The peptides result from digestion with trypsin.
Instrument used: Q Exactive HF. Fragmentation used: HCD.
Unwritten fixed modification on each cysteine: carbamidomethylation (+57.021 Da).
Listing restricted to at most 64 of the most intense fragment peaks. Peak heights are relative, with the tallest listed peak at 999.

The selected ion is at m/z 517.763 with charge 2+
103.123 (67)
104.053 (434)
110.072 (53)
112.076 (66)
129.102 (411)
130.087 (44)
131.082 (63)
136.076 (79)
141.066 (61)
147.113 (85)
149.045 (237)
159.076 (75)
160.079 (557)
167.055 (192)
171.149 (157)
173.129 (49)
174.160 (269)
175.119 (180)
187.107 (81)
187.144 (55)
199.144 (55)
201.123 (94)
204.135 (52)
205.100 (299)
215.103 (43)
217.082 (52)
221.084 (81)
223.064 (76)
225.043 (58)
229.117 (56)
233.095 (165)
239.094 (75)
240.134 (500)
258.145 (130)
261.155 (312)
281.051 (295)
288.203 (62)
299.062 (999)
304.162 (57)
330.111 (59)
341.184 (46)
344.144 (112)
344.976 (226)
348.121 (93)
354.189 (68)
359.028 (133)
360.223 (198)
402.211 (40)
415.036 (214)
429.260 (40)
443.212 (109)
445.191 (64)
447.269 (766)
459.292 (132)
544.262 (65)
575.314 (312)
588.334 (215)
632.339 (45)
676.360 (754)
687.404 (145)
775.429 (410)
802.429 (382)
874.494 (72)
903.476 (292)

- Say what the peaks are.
  104.053 → imm. M
129.102 → y1-H2O
130.087 → y1-NH3
147.113 → y1
187.107 → y2-NH3
204.135 → y2
205.100 → a2
233.095 → b2
261.155 → y3
330.111 → b3-H2O
344.144 → internal DVE
348.121 → b3
360.223 → y4
443.212 → internal DVEV
445.191 → internal TDVE
459.292 → y5
588.334 → y6
687.404 → y7
802.429 → y8
903.476 → y9

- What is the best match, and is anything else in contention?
  MTDVEVVGGK
Posterior probability: 99%
Next best: none

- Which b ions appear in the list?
  b2 and b3.

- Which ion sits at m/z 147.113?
  The annotation at m/z 147.113 is y1, which stands for the last residue (K), charge 1+.

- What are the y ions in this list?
  y1, y2, y3, y4, y5, y6, y7, y8 and y9.